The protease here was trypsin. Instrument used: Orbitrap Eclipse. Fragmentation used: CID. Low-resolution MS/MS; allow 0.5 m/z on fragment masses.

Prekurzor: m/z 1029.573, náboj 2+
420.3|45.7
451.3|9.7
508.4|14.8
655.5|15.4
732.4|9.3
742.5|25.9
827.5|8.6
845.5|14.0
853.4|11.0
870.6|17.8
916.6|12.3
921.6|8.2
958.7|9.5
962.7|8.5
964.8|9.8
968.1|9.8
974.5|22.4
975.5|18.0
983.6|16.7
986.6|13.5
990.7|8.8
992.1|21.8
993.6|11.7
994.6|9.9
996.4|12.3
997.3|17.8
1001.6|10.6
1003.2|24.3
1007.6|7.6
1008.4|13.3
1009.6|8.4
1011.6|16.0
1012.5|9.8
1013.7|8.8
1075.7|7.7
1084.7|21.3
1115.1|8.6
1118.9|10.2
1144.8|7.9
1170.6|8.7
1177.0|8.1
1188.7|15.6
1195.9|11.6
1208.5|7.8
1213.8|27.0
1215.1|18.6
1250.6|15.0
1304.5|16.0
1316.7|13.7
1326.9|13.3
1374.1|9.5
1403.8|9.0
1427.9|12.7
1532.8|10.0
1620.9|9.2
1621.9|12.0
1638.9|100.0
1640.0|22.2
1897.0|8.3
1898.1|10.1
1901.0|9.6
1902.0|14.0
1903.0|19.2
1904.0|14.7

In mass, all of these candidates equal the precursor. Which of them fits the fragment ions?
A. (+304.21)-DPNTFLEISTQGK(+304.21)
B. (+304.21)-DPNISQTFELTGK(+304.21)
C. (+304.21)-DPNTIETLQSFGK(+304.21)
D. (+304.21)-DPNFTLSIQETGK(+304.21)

Choice C, (+304.21)-DPNTIETLQSFGK(+304.21). A count of matched b and y ions gives 8 for A, 5 for B, 19 for C and 6 for D.

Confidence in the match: secure
Peak annotations: {"451.3": "y1", "508.4": "y2", "655.5": "y3", "742.5": "y4", "870.6": "y5", "983.6": "y6", "1084.7": "y7", "1213.8": "y8", "1326.9": "y9", "1427.9": "y10", "1638.9": "y12", "420.3": "b1", "732.4": "b4", "845.5": "b5", "974.5": "b6", "1075.7": "b7", "1188.7": "b8", "1316.7": "b9", "1403.8": "b10", "853.4": "y5-NH3", "1620.9": "y12-H2O", "1621.9": "y12-NH3", "827.5": "b5-H2O", "1170.6": "b8-H2O", "1532.8": "b11-H2O", "1640.0": "y12 isotope"}